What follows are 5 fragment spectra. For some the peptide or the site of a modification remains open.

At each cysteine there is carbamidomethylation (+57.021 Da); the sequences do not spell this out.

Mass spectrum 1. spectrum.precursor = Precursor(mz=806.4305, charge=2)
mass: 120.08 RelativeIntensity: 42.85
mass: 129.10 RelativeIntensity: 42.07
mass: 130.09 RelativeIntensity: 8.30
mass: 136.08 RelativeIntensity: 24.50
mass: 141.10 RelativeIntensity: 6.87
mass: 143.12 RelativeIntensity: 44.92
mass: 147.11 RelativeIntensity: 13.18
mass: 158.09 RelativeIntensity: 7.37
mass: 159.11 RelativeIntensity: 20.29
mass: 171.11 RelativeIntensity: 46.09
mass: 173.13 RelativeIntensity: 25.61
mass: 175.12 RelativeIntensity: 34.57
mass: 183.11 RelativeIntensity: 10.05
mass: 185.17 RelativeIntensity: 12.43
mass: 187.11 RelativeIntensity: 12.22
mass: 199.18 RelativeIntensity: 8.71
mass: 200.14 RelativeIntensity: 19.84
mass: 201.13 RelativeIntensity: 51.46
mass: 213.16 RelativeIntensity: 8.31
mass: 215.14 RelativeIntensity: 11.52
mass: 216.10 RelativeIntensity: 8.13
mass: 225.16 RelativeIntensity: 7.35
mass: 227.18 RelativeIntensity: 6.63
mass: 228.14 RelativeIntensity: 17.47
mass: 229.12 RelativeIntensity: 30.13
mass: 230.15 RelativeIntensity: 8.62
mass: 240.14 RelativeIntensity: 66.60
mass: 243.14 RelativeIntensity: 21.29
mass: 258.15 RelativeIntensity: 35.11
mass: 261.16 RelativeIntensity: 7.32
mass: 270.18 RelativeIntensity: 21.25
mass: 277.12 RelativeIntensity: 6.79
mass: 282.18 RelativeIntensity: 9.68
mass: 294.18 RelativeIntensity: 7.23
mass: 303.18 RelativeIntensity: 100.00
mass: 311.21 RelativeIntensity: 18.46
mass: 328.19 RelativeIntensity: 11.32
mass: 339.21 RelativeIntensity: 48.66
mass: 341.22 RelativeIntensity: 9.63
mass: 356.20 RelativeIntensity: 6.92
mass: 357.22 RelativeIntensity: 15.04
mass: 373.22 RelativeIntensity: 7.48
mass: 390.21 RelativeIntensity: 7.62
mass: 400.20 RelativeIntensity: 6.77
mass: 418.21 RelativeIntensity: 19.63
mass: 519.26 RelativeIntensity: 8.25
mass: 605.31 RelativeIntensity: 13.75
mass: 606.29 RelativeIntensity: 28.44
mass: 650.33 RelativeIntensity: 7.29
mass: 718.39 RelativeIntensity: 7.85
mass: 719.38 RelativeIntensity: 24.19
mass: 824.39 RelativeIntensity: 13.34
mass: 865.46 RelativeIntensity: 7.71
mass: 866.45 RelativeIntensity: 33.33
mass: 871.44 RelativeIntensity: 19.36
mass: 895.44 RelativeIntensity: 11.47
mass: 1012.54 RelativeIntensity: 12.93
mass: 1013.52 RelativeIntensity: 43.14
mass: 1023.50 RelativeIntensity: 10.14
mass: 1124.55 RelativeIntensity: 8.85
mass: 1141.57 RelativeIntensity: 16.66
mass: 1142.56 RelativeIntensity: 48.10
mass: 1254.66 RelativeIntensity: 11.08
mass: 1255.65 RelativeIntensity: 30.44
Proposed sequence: GLSVIEFFISTN[Deamidated]GAR (0.99)
Calculated monoisotopic mass: 1610.8304 Da
Precursor error: +9.9 ppm
Intensity explained: 68%
Residues the ladder does not order: G1-L2, G13-A14
Fragment assignments: {"175.12": "y1", "303.18": "y3", "418.21": "y4", "519.26": "y5", "606.29": "y6", "719.38": "y7", "866.45": "y8", "1013.52": "y9", "1142.56": "y10", "1255.65": "y11", "171.11": "b2", "258.15": "b3", "357.22": "b4", "158.09": "y1-NH3", "400.20": "y4-H2O", "1124.55": "y10-H2O", "240.14": "b3-H2O", "339.21": "b4-H2O", "143.12": "a2", "230.15": "a3", "159.11": "int(SV-CO)", "173.13": "int(LS-CO)", "183.11": "int(LS-H2O)", "185.17": "int(VI-CO)", "187.11": "int(SV)", "201.13": "int(LS)", "213.16": "int(VI)", "215.14": "int(IE-CO)", "243.14": "int(IE)", "261.16": "int(FI)", "277.12": "int(EF)", "390.21": "int(IEF)", "120.08": "imm. F"}

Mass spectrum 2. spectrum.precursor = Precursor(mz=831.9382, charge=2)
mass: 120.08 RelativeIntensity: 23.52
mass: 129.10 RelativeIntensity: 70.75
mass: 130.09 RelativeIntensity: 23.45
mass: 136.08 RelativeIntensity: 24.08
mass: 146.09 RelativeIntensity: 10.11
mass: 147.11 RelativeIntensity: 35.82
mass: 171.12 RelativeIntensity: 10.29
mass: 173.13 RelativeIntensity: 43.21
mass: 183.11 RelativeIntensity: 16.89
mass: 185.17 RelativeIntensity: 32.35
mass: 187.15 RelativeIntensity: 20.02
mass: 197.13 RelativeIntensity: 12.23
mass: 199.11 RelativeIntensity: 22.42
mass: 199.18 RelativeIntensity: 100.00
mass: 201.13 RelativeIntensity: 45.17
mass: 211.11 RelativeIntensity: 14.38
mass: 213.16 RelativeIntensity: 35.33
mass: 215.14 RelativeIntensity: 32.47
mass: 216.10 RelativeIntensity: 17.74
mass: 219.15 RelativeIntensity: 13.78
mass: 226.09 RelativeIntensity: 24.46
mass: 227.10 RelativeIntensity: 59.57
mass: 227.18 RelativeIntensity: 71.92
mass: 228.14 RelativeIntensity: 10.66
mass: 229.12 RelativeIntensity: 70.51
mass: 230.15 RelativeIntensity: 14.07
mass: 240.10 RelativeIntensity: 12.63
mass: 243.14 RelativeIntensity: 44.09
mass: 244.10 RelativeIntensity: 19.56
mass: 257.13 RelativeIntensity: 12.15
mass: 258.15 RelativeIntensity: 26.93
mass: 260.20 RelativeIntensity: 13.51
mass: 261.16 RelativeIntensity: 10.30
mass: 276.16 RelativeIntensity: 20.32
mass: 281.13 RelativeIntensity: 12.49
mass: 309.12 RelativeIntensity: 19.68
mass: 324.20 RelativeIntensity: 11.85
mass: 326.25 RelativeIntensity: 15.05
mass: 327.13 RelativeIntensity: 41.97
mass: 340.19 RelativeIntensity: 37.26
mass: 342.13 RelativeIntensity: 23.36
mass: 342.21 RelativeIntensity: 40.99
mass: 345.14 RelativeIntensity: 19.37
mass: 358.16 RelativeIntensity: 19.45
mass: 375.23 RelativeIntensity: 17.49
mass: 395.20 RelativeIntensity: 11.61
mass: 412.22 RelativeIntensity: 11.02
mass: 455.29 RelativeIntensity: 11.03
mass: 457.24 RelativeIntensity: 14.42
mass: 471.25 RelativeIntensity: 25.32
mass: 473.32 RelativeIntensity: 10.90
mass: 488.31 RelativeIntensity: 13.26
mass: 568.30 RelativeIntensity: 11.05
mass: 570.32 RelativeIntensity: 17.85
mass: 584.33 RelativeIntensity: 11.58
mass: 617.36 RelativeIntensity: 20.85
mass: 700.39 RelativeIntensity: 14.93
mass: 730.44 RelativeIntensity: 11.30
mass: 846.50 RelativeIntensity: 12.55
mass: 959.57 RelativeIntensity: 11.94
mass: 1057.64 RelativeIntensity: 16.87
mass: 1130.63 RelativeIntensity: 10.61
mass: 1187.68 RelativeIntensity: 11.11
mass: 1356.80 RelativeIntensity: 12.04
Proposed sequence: [Acetyl]-SPIGMYKNLIELN[Deamidated]K (0.98)
Calculated monoisotopic mass: 1661.8698 Da
Precursor error: -4.8 ppm
Intensity explained: 21%
Residues the ladder does not order: S1-P2, G4-N8, I10-E11, L12-N13
Fragment assignments: {"147.11": "y1", "375.23": "y3", "617.36": "y5", "730.44": "y6", "227.10": "b2", "340.19": "b3", "129.10": "y1-H2O", "130.09": "y1-NH3", "199.11": "a2", "136.08": "imm. Y"}

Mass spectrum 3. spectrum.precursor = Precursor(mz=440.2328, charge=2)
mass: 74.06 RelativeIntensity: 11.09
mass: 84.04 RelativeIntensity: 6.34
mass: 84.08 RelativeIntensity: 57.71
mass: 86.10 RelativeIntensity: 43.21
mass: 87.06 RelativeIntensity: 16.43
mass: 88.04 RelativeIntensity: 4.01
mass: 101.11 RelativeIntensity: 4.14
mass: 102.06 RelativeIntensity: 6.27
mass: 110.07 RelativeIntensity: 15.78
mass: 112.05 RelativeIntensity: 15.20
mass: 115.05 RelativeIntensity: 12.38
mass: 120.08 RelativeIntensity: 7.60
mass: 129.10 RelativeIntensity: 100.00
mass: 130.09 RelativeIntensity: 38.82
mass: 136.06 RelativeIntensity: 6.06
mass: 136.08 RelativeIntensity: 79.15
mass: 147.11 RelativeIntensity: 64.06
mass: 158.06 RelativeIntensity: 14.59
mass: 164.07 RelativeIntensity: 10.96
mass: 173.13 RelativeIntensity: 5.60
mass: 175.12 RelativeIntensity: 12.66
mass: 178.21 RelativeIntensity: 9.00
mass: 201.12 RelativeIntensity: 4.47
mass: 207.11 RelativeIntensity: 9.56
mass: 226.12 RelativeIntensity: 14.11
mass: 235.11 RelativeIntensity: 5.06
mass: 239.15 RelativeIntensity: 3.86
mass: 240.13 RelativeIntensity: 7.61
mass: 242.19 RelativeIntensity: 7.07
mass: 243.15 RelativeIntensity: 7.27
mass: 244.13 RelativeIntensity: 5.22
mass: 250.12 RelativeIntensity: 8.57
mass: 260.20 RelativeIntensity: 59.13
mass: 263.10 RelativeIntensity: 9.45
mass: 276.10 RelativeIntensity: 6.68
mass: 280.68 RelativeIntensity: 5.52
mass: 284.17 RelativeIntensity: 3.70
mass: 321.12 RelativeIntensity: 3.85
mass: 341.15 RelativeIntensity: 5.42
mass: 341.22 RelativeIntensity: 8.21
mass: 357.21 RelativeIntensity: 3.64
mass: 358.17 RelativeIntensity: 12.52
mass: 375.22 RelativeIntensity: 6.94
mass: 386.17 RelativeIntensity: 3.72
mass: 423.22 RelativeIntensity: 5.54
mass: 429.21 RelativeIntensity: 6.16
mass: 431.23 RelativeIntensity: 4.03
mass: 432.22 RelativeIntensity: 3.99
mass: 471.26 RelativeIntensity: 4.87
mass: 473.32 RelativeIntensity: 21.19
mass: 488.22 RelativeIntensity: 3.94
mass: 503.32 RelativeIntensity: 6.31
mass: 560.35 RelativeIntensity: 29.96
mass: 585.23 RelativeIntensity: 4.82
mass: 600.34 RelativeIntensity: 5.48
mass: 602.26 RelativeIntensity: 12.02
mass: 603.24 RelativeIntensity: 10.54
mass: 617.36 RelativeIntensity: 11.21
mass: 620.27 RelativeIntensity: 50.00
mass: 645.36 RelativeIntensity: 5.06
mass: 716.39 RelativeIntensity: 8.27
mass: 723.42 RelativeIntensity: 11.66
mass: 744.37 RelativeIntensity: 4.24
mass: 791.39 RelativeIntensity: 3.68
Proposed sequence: KNN[Deamidated]DFIK (0.65); alternatively KN[Deamidated]NDFIK (0.20); alternatively KNN[Deamidated]FDIK (0.15)
Fragment assignments under the best match: {"147.11": "y1", "260.20": "y2", "243.15": "b2", "358.17": "b3", "620.27": "b5", "129.10": "y1-H2O", "130.09": "y1-NH3", "242.19": "y2-H2O", "226.12": "b2-NH3", "341.15": "b3-NH3", "602.26": "b5-H2O", "603.24": "b5-NH3", "101.11": "a1", "431.23": "parent-H2O++", "84.08": "imm. K-NH3", "86.10": "imm. L/I", "87.06": "imm. N", "88.04": "imm. D", "120.08": "imm. F"}

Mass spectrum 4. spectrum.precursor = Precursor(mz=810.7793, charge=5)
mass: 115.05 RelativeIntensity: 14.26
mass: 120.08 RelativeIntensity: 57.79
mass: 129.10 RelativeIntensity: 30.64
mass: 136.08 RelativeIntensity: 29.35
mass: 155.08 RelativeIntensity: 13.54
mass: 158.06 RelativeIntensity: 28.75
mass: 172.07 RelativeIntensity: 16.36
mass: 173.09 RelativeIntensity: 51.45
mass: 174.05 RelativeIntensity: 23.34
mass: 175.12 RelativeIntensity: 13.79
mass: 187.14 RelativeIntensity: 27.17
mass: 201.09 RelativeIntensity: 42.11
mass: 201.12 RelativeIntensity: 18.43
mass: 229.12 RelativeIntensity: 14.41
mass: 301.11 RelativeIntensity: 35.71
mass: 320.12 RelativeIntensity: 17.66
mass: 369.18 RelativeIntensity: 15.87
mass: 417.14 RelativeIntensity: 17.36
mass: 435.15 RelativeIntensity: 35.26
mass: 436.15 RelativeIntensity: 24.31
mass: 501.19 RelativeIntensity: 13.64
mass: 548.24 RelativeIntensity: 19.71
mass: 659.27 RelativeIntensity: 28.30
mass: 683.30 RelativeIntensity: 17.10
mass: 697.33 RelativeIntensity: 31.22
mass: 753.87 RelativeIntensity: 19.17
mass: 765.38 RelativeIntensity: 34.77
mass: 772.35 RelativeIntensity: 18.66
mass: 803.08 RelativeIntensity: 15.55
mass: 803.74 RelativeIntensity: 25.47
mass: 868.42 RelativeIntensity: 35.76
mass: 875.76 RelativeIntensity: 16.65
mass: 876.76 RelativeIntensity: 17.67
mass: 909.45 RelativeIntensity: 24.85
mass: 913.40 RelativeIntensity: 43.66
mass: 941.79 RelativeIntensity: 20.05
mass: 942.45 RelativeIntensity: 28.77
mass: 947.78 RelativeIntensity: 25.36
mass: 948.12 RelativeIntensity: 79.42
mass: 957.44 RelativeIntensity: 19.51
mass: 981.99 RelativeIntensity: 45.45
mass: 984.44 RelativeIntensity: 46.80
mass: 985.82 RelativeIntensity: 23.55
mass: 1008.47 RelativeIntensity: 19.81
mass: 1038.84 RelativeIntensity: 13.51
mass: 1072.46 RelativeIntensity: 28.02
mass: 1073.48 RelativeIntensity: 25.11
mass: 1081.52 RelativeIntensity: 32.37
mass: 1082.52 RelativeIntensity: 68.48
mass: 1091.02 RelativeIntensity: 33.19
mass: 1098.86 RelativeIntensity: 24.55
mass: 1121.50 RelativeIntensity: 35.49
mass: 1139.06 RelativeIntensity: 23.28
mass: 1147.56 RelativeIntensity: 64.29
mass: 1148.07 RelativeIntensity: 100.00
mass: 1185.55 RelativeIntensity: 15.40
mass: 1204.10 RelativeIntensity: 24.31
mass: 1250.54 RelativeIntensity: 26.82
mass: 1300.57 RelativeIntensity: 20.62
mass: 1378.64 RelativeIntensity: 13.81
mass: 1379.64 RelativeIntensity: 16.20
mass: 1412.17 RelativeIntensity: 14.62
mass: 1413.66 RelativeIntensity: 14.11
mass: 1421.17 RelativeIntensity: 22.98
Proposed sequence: unknown

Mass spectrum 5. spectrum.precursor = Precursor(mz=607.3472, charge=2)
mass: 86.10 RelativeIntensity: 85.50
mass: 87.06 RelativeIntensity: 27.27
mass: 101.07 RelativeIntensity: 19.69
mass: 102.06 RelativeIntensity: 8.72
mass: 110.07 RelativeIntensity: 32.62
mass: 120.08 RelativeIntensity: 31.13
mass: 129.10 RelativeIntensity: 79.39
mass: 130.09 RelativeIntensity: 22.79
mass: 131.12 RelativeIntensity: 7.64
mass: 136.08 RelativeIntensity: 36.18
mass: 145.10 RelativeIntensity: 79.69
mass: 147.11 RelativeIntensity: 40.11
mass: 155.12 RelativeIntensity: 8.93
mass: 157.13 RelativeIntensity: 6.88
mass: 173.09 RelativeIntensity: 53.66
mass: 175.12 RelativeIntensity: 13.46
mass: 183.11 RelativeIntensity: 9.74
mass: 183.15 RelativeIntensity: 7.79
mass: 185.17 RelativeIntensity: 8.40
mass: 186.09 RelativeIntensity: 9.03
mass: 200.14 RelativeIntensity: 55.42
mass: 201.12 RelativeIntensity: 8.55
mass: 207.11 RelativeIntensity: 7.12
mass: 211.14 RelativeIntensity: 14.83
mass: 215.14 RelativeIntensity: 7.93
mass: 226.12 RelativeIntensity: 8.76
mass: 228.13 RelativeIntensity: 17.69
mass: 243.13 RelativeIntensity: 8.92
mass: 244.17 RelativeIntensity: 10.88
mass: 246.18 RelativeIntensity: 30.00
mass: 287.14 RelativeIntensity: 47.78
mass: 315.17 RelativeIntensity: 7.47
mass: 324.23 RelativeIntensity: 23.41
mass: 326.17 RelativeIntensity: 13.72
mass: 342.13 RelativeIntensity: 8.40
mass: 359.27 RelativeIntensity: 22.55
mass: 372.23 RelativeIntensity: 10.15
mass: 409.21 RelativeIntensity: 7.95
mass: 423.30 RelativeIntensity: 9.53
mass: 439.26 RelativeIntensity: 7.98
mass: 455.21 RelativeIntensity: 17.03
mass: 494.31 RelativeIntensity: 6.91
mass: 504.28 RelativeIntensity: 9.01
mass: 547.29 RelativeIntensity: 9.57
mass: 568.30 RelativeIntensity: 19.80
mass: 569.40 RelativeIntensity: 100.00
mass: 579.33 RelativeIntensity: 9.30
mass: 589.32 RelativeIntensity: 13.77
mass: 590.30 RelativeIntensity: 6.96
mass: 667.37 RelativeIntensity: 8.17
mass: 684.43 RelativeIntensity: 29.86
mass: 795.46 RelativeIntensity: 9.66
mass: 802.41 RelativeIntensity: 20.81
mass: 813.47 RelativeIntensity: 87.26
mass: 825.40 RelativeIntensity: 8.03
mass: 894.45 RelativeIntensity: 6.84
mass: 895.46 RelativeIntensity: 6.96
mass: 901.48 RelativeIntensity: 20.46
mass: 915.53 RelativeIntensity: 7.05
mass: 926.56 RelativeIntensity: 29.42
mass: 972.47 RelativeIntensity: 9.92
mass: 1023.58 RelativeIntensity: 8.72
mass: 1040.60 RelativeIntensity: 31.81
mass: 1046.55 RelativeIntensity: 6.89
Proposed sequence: TANIEN[Deamidated]PIIVK as its M+1 isotope (0.99)
Calculated monoisotopic mass: 1211.6762 Da
Intensity explained: 71%
Residues the ladder does not order: T1-A2, P7-I8
Fragment assignments: {"147.11": "y1", "246.18": "y2", "359.27": "y3", "569.40": "y5", "684.43": "y6", "813.47": "y7", "926.56": "y8", "1040.60": "y9", "173.09": "b2", "287.14": "b3", "129.10": "y1-H2O", "130.09": "y1-NH3", "795.46": "y7-H2O", "1023.58": "y9-NH3", "145.10": "a2", "183.15": "int(PI-CO)", "186.09": "int(AN)", "200.14": "int(NI-CO)", "211.14": "int(PI)", "215.14": "int(IE-CO)", "228.13": "int(NI)", "243.13": "int(IE)", "324.23": "int(PII)", "326.17": "int(N[Deamidated]PI)", "342.13": "int(EN[Deamidated]P)", "423.30": "int(PIIV)", "439.26": "int(N[Deamidated]PII)", "455.21": "int(IEN[Deamidated]P)", "86.10": "imm. L/I", "87.06": "imm. N", "102.06": "imm. E"}

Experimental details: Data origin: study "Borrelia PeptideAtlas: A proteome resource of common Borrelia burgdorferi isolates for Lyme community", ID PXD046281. The sample was prepared from Borreliella burgdorferi. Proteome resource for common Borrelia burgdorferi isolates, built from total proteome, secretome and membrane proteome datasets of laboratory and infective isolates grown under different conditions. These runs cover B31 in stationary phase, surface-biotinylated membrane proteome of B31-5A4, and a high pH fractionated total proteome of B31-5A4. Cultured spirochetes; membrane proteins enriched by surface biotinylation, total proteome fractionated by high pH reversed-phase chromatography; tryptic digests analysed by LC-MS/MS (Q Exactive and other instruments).